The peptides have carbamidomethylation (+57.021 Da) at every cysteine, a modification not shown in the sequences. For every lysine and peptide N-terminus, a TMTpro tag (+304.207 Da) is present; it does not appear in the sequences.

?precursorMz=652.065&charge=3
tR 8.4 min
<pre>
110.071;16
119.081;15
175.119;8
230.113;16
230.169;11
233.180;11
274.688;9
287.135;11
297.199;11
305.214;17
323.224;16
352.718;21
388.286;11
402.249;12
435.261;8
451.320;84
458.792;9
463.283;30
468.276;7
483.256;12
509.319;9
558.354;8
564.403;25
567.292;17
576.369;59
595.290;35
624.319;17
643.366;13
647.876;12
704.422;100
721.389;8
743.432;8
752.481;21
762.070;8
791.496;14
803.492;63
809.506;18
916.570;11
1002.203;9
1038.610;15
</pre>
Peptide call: GTIQVITQGTSLK (prob. 0.99)
Molecular formula: C74[13C]14H154N18[15N]4O26
Monoisotopic mass: 1953.1756 Da
Share of listed intensity explained: 61%
Bond coverage: 9 of 12
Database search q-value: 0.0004
Protein's organism: Homo sapiens
Matched peaks:
  230.113 internal TQ
  287.135 internal TQG
  305.214 whole tag
  451.320 y1+
  463.283 b2+
  558.354 b3-H2O+
  564.403 y2+
  576.369 b3+
  704.422 b4+
  752.481 y4+
  791.496 y5-H2O+
  803.492 b5+
  809.506 y5+
  916.570 b6+
  1038.610 y7+

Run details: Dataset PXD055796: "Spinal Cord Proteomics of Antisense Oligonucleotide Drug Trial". Derived from Homo sapiens. Conditions of this sample: run type: fraction series; material: spinal cord tissue; extract: high-pH reversed-phase peptide fraction; fraction: 28. Proteins were proteolysed with trypsin. For these measurements the instrument was Orbitrap Astral and fragmentation was done by HCD.